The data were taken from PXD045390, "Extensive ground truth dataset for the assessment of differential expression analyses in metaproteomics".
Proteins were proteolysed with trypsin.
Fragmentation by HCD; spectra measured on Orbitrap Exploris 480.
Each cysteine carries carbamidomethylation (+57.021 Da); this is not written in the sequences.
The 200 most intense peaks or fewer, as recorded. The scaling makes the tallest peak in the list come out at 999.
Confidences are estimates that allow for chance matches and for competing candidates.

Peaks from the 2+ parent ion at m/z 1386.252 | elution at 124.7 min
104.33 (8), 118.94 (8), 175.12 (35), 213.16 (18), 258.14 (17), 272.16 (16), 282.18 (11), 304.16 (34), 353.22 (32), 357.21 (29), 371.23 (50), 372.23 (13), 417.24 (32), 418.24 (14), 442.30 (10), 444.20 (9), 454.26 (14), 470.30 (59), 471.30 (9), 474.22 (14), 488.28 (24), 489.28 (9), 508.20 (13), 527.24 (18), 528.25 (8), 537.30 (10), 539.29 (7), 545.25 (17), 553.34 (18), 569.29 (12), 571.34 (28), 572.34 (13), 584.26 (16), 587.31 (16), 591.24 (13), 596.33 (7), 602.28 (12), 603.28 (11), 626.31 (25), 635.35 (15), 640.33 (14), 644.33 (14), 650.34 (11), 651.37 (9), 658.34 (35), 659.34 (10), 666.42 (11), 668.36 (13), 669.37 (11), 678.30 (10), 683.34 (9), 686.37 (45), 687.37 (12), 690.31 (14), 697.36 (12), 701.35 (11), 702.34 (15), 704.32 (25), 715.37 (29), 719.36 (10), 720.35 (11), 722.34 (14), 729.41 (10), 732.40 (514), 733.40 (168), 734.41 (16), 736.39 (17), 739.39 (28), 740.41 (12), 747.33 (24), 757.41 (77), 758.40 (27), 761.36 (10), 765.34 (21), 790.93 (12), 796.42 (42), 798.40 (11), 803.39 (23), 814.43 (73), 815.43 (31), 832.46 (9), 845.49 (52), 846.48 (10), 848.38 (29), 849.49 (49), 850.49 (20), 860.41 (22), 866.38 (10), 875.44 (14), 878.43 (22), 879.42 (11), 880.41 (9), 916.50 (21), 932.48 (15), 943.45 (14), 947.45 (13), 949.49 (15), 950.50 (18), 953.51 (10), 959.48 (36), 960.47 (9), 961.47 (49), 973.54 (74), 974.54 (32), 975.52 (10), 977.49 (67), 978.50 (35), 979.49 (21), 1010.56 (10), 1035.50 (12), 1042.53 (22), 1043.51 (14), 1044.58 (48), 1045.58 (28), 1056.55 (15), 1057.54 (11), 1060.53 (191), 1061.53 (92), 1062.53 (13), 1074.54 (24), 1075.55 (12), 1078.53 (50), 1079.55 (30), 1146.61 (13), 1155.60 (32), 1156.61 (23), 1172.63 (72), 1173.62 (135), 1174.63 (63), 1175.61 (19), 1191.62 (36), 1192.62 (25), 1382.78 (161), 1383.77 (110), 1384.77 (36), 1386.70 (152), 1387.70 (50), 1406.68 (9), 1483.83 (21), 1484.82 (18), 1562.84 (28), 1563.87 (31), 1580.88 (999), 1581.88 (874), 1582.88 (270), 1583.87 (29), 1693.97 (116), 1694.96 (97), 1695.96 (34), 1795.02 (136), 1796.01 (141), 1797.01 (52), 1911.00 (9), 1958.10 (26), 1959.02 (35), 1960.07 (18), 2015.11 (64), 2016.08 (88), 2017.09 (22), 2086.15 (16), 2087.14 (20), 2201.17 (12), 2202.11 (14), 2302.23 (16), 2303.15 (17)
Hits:
1. VLSAVTDAGYTIPTPIQAGAIPFALER (99%)
Elemental formula: C127H203N31O38
Calculated mass: 2770.4905 Da
Order not shown by the fragments: V1-L2, S3-A4, P15-I16, G19-A20
Peak assignments:
- 175.12: y(1)
- 213.16: b(2)
- 258.14: SAV internal
- 272.16: LSA internal
- 282.18: b(3)-H2O
- 304.16: y(2)
- 353.22: b(4)-H2O
- 371.23: b(4)
- 372.23: b(4) iso1
- 417.24: y(3)
- 418.24: y(3) iso1
- 442.30: a(5)
- 470.30: b(5)
- 471.30: b(5) iso1
- 488.28: y(4)
- 489.28: y(4) iso1
- 553.34: b(6)-H2O
- 571.34: b(6)
- 635.35: y(5)
- 668.36: b(7)-H2O
- 669.37: b(7)-H2O iso1
- 686.37: b(7)
- 687.37: b(7) iso1
- 715.37: y(6)-NH3
- 729.41: a(8)
- 732.40: y(6)
- 733.40: y(6) iso1
- 734.41: y(6) iso2
- 739.39: b(8)-H2O
- 757.41: b(8)
- 796.42: b(9)-H2O
- 814.43: b(9)
- 815.43: b(9) iso1
- 845.49: y(7)
- 846.48: y(7) iso1
- 949.49: a(10)
- 959.48: b(10)-H2O
- 973.54: y(9)
- 974.54: y(9) iso1
- 977.49: b(10)
- 978.50: b(10) iso1
- 1044.58: y(10)
- 1045.58: y(10) iso1
- 1060.53: b(11)-H2O
- 1061.53: b(11)-H2O iso1
- 1062.53: b(11)-H2O iso2
- 1078.53: b(11)
- 1155.60: y(11)-NH3
- 1156.61: y(11)-NH3 iso1
- 1172.63: y(11)
- 1173.62: b(12)-H2O
- 1174.63: b(12)-H2O iso1
- 1191.62: b(12)
- 1192.62: b(12) iso1
- 1382.78: y(13)
- 1383.77: y(13) iso1
- 1384.77: y(13) iso2
- 1483.83: y(14)
- 1484.82: y(14) iso1
- 1563.87: y(15)-NH3
- 1580.88: y(15)
- 1581.88: y(15) iso1
- 1582.88: y(15) iso2
- 1583.87: y(15) iso3
- 1693.97: y(16)
- 1795.02: y(17)
- 1796.01: y(17) iso1
- 1797.01: y(17) iso2
- 2015.11: y(19)
- 2086.15: y(20)
- 2087.14: y(20) iso1
- 2201.17: y(21)
- 2302.23: y(22)